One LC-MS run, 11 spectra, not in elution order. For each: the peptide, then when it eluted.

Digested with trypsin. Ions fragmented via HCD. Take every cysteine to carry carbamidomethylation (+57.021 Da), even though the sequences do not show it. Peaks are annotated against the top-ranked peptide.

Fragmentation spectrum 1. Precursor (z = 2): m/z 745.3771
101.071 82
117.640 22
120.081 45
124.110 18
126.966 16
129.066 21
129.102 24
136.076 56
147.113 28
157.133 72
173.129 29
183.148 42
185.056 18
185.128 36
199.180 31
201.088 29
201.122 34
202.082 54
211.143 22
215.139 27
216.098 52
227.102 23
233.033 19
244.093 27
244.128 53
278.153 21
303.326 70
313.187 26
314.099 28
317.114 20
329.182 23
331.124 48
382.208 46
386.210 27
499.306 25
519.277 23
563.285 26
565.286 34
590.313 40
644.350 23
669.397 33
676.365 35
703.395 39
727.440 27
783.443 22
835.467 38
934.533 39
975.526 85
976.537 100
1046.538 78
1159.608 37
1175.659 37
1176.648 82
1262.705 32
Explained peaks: y1 +K at 147.113, y5 at 519.277, y6 +A at 590.313, y7 +L at 703.395, y10 +DDL at 1046.538, b2 +SN at 202.082, b3 +E at 331.124, y1-H2O at 129.102, y2-H2O at 244.128, b2-NH3 at 185.056, b3-NH3 at 314.099, internal ASLG at 329.182
Best candidate: SNELDDLLASLGDK (almost certain)
RT: 126.8 min

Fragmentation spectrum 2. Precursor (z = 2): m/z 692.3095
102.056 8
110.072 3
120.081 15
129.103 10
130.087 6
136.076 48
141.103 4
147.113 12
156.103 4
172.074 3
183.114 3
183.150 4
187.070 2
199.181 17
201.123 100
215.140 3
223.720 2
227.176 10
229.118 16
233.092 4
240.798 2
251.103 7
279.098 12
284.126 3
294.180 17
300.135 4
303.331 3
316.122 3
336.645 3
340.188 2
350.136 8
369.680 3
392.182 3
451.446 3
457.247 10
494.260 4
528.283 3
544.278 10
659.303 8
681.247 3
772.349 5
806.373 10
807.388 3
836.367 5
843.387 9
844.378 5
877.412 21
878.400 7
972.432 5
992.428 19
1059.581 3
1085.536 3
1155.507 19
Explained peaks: y1 +K at 147.113, y2 +F at 294.180, y3 +Y at 457.247, y4 +S at 544.278, y5 +D at 659.303, y6 +F at 806.373, y7 +A at 877.412, y8 +D at 992.428, y9 +Y at 1155.507, b2 +DI at 229.118, b3 +Y at 392.182, y1-H2O at 129.103, y1-NH3 at 130.087, a2 at 201.123, internal DA at 187.070, internal SY-H2O at 233.092, internal SY at 251.103, internal YD at 279.098, internal YDA at 350.136, imm. F at 120.081, imm. Y at 136.076
Best candidate: DIYDAFDSYFK (almost certain)
RT: 129.0 min

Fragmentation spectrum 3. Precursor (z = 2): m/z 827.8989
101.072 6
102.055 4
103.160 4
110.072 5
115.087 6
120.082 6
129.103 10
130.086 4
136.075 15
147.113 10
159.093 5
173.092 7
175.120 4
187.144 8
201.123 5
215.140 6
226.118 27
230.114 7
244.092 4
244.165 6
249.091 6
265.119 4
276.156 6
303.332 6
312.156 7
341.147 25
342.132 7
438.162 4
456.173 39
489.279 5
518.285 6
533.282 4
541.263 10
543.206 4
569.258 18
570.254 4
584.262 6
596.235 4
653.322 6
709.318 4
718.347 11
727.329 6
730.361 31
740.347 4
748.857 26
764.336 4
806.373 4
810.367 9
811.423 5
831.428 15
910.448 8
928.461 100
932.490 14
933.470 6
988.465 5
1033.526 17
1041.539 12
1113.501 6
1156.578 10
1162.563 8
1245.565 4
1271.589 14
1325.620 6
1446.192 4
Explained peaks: y1 +R at 175.120, y4 +LNS at 489.279, y6 +ND at 718.347, y7 +L at 831.428, y8 +T at 932.490, y9 +T at 1033.526, y10 +E at 1162.563, y11 +Y at 1325.620, b2 +LS at 201.123, b3-H2O at 312.156, b7-H2O at 806.373, imm. E at 102.055, imm. Y at 136.075
Best candidate: LSEYETTLNDLNSR (almost certain)
RT: 80.2 min

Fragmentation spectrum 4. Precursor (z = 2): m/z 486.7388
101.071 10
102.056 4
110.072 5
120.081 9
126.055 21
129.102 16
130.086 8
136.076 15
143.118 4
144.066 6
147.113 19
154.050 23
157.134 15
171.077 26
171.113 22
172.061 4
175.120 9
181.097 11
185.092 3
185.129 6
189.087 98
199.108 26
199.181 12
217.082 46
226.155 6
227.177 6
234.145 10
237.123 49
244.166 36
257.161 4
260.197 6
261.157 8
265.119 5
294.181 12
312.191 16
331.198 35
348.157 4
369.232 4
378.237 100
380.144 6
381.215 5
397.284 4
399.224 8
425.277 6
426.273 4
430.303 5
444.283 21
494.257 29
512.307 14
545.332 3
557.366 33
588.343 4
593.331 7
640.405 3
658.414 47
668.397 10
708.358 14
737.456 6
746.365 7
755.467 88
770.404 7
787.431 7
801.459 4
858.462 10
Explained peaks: y1 +K at 147.113, y2 +S at 234.145, y5 +VPY at 593.331, y6 +D at 708.358, b2 +TY at 265.119, b3 +D at 380.144, y1-H2O at 129.102, y1-NH3 at 130.086, a2 at 237.123, imm. Y at 136.076
Best candidate: TYDVPYSK (almost certain)
RT: 53.7 min

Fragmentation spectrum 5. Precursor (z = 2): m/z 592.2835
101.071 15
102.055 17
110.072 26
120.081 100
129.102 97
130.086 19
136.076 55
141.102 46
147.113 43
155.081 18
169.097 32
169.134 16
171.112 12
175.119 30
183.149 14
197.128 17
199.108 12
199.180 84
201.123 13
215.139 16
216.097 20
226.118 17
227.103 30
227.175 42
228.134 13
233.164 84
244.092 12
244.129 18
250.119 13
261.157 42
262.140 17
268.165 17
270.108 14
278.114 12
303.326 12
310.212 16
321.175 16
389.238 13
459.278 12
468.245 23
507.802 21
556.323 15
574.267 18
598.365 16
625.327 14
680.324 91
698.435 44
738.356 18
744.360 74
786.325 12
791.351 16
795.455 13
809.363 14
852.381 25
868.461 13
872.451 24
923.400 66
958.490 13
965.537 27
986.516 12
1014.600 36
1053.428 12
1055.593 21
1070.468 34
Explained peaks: y1 +K at 147.113, y3 +SS at 321.175, y4 +F at 468.245, y6 +PD at 680.324, y7 +E at 809.363, y8 +N at 923.400, y9 +F at 1070.468, b2 +IF at 261.157, y1-H2O at 129.102, y1-NH3 at 130.086, y7-H2O at 791.351, y9-NH3 at 1053.428, a2 at 233.164, imm. E at 102.055, imm. F at 120.081
Best candidate: IFNEPDFSSK (almost certain)
RT: 73.9 min

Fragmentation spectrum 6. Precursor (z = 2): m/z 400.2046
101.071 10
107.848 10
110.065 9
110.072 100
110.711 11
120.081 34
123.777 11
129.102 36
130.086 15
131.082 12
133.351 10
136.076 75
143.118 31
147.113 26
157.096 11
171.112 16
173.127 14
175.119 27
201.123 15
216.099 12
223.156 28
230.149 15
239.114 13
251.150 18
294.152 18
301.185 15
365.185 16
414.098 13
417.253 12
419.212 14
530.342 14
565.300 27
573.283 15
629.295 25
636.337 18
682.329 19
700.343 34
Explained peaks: y1 +K at 147.113, y3 +M[+15.9949]A at 365.185, y5 +TY at 629.295, b2 +VA at 171.112, y1-H2O at 129.102, y1-NH3 at 130.086, y2-NH3 at 201.123, y3-CH4SO at 301.185, y5-CH4SO at 565.300, y6-CH4SO at 636.337, a2 at 143.118, imm. Y at 136.076
Best candidate: VATYM[+15.9949]AK (highly likely)
RT: 25.3 min

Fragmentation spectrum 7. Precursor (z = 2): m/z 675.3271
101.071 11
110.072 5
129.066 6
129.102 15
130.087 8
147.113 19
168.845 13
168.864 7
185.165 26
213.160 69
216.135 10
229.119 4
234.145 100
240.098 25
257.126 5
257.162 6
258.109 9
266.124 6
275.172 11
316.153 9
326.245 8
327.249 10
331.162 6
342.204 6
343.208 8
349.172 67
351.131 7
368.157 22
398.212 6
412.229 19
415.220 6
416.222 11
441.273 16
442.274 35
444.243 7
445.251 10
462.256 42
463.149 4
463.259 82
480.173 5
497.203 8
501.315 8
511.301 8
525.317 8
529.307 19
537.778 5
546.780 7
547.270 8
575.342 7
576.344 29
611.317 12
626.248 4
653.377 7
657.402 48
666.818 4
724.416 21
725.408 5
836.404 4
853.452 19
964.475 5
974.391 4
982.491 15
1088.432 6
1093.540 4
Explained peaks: y1 +K at 147.113, y2 +Q at 275.172, y3 +H at 412.229, y4 +L at 525.317, y5 +Q at 653.377, y6 +A at 724.416, y7 +E at 853.452, y8 +E at 982.491, b2 +[-17.0265]-QQ at 240.098, b3 +Q at 368.157, b4 +E at 497.203, b5 +E at 626.248, y1-H2O at 129.102, y1-NH3 at 130.087, y2-H2O at 257.162, y8-H2O at 964.475, y9-NH3 at 1093.540, y9-H2O++ at 546.780, y9-NH3++ at 547.270, b3-NH3 at 351.131, b4-NH3 at 480.173, precursor-NH3++ at 666.818, imm. Q at 101.071, imm. H at 110.072
Best candidate: [-17.0265]-QQQEEAQLHQK (almost certain)
RT: 39.3 min

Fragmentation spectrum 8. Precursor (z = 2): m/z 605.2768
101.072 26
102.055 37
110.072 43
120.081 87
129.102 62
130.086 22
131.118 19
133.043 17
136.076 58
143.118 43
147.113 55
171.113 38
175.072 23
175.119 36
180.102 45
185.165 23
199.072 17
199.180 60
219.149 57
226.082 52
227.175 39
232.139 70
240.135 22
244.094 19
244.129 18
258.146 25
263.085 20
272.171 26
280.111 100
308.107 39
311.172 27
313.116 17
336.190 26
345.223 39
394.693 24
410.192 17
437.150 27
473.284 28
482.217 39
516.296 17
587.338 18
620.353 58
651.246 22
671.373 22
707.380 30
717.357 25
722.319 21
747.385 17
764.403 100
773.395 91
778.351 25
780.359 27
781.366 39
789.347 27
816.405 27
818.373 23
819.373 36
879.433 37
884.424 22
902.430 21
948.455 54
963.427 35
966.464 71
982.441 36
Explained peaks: y1 +R at 175.119, y2 +G at 232.139, y3 +I at 345.223, y4 +Q at 473.284, y5 +F at 620.353, y6 +S at 707.380, y7 +G at 764.403, y8 +D at 879.433, y9 +S at 966.464, b2 +EN at 244.094, y7-NH3 at 747.385, y9-H2O at 948.455, b2-H2O at 226.082, b3-H2O at 313.116, a1 at 102.055, imm. Q at 101.072, imm. F at 120.081
Best candidate: ENSDGSFQIGR (almost certain)
RT: 56.5 min

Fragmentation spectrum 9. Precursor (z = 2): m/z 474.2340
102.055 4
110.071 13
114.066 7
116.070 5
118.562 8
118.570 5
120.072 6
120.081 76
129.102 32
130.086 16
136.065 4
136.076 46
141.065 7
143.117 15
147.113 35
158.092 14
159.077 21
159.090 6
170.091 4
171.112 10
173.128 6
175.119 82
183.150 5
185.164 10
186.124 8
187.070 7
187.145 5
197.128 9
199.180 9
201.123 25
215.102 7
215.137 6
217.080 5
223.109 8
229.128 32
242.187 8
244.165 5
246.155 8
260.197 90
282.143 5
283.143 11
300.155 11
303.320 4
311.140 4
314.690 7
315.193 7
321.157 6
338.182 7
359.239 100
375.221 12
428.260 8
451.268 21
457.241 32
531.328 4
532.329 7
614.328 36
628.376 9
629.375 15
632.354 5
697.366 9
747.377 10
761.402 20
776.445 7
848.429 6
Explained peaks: y1 +R at 175.119, y2 +Y at 338.182, y3 +L at 451.268, y4 +Y at 614.328, y5 +F at 761.402, b2 +DA at 187.070, y1-NH3 at 158.092, y2-NH3 at 321.157, a2 at 159.077, imm. F at 120.081, imm. Y at 136.076
Best candidate: DAFYLYR (almost certain)
RT: 85.6 min

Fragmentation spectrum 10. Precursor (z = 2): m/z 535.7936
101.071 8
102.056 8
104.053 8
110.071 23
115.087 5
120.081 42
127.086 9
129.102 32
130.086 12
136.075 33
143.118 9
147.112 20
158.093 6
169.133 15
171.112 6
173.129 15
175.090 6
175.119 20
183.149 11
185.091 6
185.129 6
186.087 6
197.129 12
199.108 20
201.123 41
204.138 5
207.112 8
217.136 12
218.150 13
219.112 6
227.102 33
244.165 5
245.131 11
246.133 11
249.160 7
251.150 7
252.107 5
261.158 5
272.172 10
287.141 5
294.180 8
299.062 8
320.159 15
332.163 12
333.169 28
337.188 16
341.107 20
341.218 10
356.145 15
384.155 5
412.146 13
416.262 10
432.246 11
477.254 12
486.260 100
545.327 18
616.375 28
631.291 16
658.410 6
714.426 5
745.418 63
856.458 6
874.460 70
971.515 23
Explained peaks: y1 +R at 175.119, y3 +QL at 416.262, y5 +SI at 616.375, y6 +E at 745.418, y7 +E at 874.460, y8 +P at 971.515, y8++ at 486.260, b2 +VP at 197.129, y1-NH3 at 158.093, y7-H2O at 856.458, y8-H2O++ at 477.254, a2 at 169.133, internal PEE at 356.145, imm. Q at 101.071, imm. E at 102.056
Best candidate: VPEESIQLR (almost certain)
RT: 61.3 min

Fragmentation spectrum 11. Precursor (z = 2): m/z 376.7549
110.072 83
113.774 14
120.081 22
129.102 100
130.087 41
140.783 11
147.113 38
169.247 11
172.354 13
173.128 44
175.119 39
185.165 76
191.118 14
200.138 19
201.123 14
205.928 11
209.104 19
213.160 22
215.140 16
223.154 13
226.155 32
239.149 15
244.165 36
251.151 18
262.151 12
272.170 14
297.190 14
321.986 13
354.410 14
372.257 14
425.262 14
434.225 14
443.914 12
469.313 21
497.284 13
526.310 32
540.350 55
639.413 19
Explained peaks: y1 +K at 147.113, y2 +P at 244.165, y3 +K at 372.257, y4 +P at 469.313, y5 +A at 540.350, y6 +V at 639.413, b2 +LV at 213.160, y1-H2O at 129.102, y1-NH3 at 130.087, y2-H2O at 226.155, a2 at 185.165, internal APK at 297.190
Best candidate: LVAPKPK (almost certain)
RT: 25.0 min